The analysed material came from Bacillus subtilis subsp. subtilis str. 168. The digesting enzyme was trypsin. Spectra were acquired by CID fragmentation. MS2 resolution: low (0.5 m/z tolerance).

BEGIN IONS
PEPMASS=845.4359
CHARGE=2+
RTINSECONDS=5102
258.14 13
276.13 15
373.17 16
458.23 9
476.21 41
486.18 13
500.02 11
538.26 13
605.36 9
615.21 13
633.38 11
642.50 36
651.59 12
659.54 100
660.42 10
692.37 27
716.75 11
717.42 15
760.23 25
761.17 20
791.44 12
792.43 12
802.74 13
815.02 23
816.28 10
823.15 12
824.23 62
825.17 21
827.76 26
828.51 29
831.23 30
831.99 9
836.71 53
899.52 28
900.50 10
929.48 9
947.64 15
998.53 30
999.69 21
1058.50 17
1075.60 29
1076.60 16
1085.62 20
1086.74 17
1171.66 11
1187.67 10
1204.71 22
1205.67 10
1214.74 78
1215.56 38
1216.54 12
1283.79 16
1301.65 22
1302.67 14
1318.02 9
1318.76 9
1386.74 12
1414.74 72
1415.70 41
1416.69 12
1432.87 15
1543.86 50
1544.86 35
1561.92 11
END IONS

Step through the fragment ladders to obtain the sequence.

The neutral mass is 1688.857 Da for the 2+ precursor at m/z 845.4359.

Beginning at water plus a proton (19.018), read the y ions from the C-terminus:
y2 276.13: +257.11 = a mass that would fit A + W, or C(+57.02) + P, or E + K/Q, or R + T
y4 476.21: +200.08 = a mass that would fit A + E, or L/I + S, or T + V
y5 605.36: +129.15 = E
y6 692.37: +87.01 = S
y7 791.44: +99.07 = V
y8 947.64: +156.20 = R
y9 1075.60: +127.96 = K/Q
y10 1204.71: +129.11 = E
y12 1432.87: +228.16 = a mass that would fit D + L/I, or E + V, or M + P, or N + N
Beyond the last y ion, up to the whole peptide (MH+): 256.99 = a mass that would fit A + W, or C(+57.02) + P, or E + K/Q, or R + T

b series (read from the N-terminus; start 1.007, a proton):
b2 258.14: +257.13 = a mass that would fit A + W, or C(+57.02) + P, or E + K/Q, or R + T
b3 373.17: +115.03 = D
b4 486.18: +113.01 = L/I
b5 615.21: +129.03 = E
b7 899.52: +284.31 = a mass that would fit F + H, or H + M(+15.99), or K/Q + R
b8 998.53: +99.01 = V
b9 1085.62: +87.09 = S
b10 1214.74: +129.12 = E
b11 1301.65: +86.91 = S
b12 1414.74: +113.09 = L/I
b13 1543.86: +129.12 = E
From the last b ion to the whole peptide (MH+ - H2O): 127.99 = K/Q

Reading, N- to C-terminus: [257.13 Da]DLE(K/Q)RVSESLE(K/Q) (unresolved stretches are given as masses). Each L may be isoleucine.

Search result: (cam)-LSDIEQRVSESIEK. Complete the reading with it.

The gap of 257.13 is (cam)-LS, calculated 257.138.
Peptide mass: 1688.858 Da (calculated).

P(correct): 90%
Annotated peaks: [(276.13, "y2 +EK"), (476.21, "y4 +SI"), (605.36, "y5 +E"), (692.37, "y6 +S"), (791.44, "y7 +V"), (947.64, "y8 +R"), (1075.60, "y9 +Q"), (538.26, "y9(2+)"), (1204.71, "y10 +E"), (659.54, "y11(2+) +I"), (1432.87, "y12 +D"), (258.14, "b2 +(cam)-LS"), (373.17, "b3 +D"), (486.18, "b4 +I"), (615.21, "b5 +E"), (899.52, "b7 +QR"), (998.53, "b8 +V"), (500.02, "b8(2+)"), (1085.62, "b9 +S"), (1214.74, "b10 +E"), (1301.65, "b11 +S"), (651.59, "b11(2+)"), (1414.74, "b12 +I"), (1543.86, "b13 +E"), (929.48, "y8-H2O"), (1386.74, "a12"), (458.23, "a4 or y4-H2O"), (836.71, "precursor-H2O(2+)"), (900.50, "b7 M+1"), (999.69, "b8 M+1"), (1076.60, "y9 M+1"), (1086.74, "b9 M+1"), (1205.67, "y10 M+1"), (1215.56, "b10 M+1"), (1302.67, "b11 M+1"), (1415.70, "b12 M+1"), (1544.86, "b13 M+1")]